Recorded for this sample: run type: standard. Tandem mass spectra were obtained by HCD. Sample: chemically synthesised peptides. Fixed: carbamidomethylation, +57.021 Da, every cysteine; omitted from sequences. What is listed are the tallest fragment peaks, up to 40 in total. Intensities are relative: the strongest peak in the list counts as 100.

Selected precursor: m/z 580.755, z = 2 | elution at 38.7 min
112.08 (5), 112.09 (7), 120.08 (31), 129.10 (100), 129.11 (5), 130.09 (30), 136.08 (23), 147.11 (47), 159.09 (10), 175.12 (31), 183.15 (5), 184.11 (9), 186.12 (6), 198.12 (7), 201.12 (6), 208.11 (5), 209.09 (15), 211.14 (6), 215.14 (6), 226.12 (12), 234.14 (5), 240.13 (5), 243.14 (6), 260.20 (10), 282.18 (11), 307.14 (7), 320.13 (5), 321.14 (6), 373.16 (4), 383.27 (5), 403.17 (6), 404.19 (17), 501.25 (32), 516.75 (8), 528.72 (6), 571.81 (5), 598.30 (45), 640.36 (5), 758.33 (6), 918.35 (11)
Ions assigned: y1-H2O = 129.10 | y1 = 147.11 | y5 = 598.30 | y4 = 501.25 | y1-NH3 = 130.09 | y3 = 404.19 | b2-NH3 = 226.12 | y2 = 307.14 | y6 = 758.33 | b2 = 243.14 | b3 = 403.17
Match: NKCCPPPCK
Probability correct: 0.99
Explained intensity: 54%
Bonds covered: 7 of 8
Measured neutral mass: 1159.495 Da
Order taken from the database: N1-K2